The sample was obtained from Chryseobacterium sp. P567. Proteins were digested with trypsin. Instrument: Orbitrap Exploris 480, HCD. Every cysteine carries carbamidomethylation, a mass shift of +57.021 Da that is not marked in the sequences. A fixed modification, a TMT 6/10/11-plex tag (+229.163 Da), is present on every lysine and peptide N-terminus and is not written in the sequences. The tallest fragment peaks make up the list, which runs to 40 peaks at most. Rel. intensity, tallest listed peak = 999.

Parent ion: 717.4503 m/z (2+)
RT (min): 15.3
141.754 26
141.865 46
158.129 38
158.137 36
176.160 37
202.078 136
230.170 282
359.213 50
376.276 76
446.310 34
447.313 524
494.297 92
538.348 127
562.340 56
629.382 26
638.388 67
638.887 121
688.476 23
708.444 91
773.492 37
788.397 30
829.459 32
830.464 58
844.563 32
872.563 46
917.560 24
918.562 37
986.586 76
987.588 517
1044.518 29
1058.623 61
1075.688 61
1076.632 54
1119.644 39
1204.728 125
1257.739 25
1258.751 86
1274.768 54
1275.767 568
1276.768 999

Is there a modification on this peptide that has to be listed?
No, there is none to report.

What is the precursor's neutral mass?
1432.886 Da, found by subtracting 1.00728 from the m/z and multiplying the difference by 2.

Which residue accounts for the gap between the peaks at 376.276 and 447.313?
The residue matching the gap of 71.037 is alanine (A), residue mass 71.037.

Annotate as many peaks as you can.
376.276 [y1] | 447.313 [y2] | 562.340 [y3] | 1075.688 [y6] | 538.348 [y6^2] | 359.213 [b1] | 773.492 [b3] | 872.563 [b4] | 987.588 [b5] | 494.297 [b5^2] | 1058.623 [b6] | 688.476 [a2] | 844.563 [a4] | 708.444 [precursor-18^2] | 629.382 [int. KGVD] | 230.170 [whole tag]

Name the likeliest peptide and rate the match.
EKGVDAK
Match probability: 95%

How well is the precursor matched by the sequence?
Error in ppm: +0.2 (calculated m/z 717.4502).

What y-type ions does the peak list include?
y1, y2, y3 and y6.

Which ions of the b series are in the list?
b1, b3, b4, b5 and b6.